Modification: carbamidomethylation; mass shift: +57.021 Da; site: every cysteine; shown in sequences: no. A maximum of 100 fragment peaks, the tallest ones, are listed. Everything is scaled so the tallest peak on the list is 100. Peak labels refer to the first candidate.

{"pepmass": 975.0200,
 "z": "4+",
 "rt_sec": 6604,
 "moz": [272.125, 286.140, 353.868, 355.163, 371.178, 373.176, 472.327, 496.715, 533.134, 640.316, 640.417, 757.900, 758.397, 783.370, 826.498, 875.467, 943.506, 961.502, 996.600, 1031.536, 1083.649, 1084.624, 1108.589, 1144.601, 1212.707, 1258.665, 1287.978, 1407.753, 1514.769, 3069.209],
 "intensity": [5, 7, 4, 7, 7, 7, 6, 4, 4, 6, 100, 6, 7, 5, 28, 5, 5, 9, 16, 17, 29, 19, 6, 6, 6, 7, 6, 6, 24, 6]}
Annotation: {"y4": 472.327, "y6 +PA": 640.417, "y7 +W": 826.498, "y9 +GL": 996.600, "b3 +GDV": 272.125, "b4 +T": 373.176, "b4-H2O": 355.163}
Peptide: GDVTDTEQLAQEMLIISHHPSLVAVQSGLWPALLAR as its M+1 isotope - low, 60%
Measured neutral mass: 3896.051 Da (M+1 peak)

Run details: This sample is of Homo sapiens origin. Protease used: trypsin. The spectra were recorded with HCD fragmentation.